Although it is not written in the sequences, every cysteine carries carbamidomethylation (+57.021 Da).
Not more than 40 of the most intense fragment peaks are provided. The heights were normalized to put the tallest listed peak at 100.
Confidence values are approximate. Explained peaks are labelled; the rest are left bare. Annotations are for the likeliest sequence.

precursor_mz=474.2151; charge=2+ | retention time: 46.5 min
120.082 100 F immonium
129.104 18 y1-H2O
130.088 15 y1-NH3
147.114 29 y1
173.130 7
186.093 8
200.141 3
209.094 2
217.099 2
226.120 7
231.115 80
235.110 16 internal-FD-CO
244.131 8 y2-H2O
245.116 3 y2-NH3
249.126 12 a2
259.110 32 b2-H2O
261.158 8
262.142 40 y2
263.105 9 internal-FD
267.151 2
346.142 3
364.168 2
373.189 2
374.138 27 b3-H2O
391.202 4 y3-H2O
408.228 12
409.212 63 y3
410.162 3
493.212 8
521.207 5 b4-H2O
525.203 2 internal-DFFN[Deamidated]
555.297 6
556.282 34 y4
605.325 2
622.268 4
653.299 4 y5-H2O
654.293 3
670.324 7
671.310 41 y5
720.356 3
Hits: {"EFDFFN[Deamidated]K": "99%"}
Calculated mass: 946.4072 Da
Explained intensity: 73%
Residues whose order the peaks leave open: E1-F2

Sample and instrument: Organism(s): Homo sapiens. Peptides were produced with trypsin as the protease. Method used for fragmentation: HCD.